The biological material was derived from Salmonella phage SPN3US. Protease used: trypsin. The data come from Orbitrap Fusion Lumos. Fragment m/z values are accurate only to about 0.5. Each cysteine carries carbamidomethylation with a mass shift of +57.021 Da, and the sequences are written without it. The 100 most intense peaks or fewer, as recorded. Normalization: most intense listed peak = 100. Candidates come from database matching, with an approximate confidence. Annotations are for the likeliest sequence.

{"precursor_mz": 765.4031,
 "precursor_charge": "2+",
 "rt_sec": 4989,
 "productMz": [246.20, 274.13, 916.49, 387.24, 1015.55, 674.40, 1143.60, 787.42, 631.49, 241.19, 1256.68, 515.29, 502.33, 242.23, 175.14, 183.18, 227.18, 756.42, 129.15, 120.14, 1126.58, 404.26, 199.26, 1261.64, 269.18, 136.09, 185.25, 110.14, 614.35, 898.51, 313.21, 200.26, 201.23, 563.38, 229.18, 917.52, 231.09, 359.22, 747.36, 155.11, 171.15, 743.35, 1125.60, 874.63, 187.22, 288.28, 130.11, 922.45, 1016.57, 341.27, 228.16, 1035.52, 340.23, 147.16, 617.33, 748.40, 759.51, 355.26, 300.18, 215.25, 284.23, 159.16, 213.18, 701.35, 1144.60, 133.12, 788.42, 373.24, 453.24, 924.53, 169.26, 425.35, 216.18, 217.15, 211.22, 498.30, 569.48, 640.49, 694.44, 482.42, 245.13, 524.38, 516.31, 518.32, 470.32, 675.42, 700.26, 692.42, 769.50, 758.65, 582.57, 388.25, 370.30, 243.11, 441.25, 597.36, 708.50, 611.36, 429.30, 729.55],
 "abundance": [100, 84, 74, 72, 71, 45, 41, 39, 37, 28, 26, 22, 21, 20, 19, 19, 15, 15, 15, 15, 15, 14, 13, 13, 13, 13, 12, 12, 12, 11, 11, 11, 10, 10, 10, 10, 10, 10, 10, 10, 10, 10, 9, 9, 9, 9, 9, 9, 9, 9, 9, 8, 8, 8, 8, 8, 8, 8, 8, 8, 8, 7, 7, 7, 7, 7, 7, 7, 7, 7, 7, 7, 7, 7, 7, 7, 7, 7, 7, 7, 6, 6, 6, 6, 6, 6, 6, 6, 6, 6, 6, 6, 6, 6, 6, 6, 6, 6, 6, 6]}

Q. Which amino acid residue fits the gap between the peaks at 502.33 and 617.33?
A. That is a gap of 115.00, so it matches aspartate (D) (residue mass 115.03).

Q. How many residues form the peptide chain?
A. Residues: 13.

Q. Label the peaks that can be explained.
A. 133.12 a1 | 175.14 y1 | 246.20 a2 | 274.13 b2 | 288.28 y2 | 359.22 a3 | 370.30 y3-17 | 387.24 y3 or b3 | 498.30 b4-17 | 502.33 y4 | 515.29 b4 | 516.31 b4 M+1 | 597.36 b5-17 | 614.35 b5 | 617.33 y5 | 674.40 y6 | 675.42 y6 M+1 | 743.35 b6 | 756.42 precursor-18^2+ | 769.50 y7-18 | 787.42 y7 | 788.42 y7 M+1 | 898.51 y8-18 | 916.49 y8 | 917.52 y8 M+1 | 1015.55 y9 | 1016.57 y9 M+1 | 1125.60 y10-18 or b10-18 | 1126.58 y10-17 or b10-17 | 1143.60 y10 | 1144.60 y10 M+1 | 1256.68 y11

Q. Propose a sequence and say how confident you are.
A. CLLQVELGDDVLR [almost certain, 99%]

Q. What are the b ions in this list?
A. b2, b4, b5 and b6.

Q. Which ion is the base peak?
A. It is a2 at m/z 246.20: the first 2 residues (CL), charge 1+, minus CO.

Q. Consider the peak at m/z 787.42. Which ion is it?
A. The peak at m/z 787.42 comes from y7, that is, the last 7 residues (LGDDVLR), charge 1+.